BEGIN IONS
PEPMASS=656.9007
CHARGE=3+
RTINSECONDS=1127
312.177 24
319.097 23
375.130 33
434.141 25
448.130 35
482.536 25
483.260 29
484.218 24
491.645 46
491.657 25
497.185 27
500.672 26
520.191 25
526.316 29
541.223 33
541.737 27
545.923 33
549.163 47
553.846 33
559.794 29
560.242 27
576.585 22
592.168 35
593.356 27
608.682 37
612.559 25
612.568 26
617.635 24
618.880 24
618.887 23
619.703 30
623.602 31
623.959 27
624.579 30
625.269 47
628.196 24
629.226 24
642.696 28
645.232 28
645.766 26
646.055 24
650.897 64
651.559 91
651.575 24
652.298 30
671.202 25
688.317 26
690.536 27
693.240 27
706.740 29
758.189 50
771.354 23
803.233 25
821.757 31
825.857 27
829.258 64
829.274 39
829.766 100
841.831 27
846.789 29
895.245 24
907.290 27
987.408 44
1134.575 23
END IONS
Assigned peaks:
312.177: y2 +HR
987.408: y7
758.189: b4
895.245: b5 +H
448.130: b5^2+
491.645: b6^2+ +S
549.163: b7^2+ +D
829.258: b11^2+
541.223: y4-NH3
650.897: p-H2O^3+
375.130: QMD internal
829.766: b11^2+ isotope
Likeliest peptide: DY[Phospho]RY[Phospho]HSDWQMDHR - 0.90
PTMs: phosphorylation on Y2 and phosphorylation on Y4
Theoretical neutral mass: 1967.6812 Da
Error: -0.5 ppm
Cleavages seen: 5 of 12
Protein: Chromodomain-helicase-DNA-binding protein 1 (CHD1, O14646)
Position in protein: 1657-1669
Protein's organism: Homo sapiens
Observed mass: 1967.680 Da
Stretches of unproven order: D1-Y4, W8-D11, H12-R13

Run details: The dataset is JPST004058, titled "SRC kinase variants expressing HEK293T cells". organism=Homo sapiens. Recorded for this sample: strain: HEK293T; material: cell lysate; extract: TiO2 phosphopeptide enrichment. The protein sample was treated with trypsin for digestion.